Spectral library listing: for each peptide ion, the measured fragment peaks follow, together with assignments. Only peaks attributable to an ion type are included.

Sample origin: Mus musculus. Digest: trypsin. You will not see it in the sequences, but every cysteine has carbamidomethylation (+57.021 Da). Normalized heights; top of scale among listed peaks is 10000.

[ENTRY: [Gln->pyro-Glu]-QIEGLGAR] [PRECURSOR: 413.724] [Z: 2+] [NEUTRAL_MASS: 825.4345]
|MZ|Abundance|ion|
|---:|---:|---:|
|102.055|2808|imm E|
|129.066|1172|int(GA)|
|158.092|1038|y1-NH3|
|175.119|3882|y1|
|187.071|2010|int(EG)|
|197.128|6934|a2|
|208.635|471|y4²⁺|
|225.122|2410|b2|
|246.156|759|y2|
|286.150|969|y3-NH3|
|303.177|10000|y3|
|354.166|1072|b3|
|411.187|792|b4|
|416.258|1024|y4|
|473.282|5483|y5|
|584.314|1560|y6-H2O|
|602.325|2067|y6|
Certainty: firm

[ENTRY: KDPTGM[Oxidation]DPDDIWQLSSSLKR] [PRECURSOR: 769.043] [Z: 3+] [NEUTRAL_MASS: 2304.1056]
|MZ|Abundance|ion|
|---:|---:|---:|
|101.071|1499|imm Q|
|159.092|10000|imm W|
|175.119|3044|y1|
|226.119|1553|b2-H2O|
|244.126|1231|b2|
|315.144|1909|int(WQ)|
|328.114|1148|int(DPD)|
|451.259|1052|y8-NH3²⁺|
|503.322|867|y4|
|518.189|1313|int(PTGM[Oxidation]D)|
|544.712|1517|b10²⁺|
|552.813|1290|y9²⁺|
|590.363|2272|y5|
|677.394|9429|y6|
|687.998|1602|y18³⁺|
|694.288|1071|b12²⁺|
|758.322|1196|b13²⁺|
|761.310|1757|b7|
|772.905|1643|y13²⁺|
|790.478|9478|y7|
|901.506|1556|y8-NH3|
|918.536|6992|y8|
|1031.500|1543|y18²⁺|
|1088.417|3728|b10|
|1104.617|3970|y9|
|1137.509|1544|b11-CH4SO|
|1201.502|5508|b11|
|1387.597|1053|b12|
Certainty: firm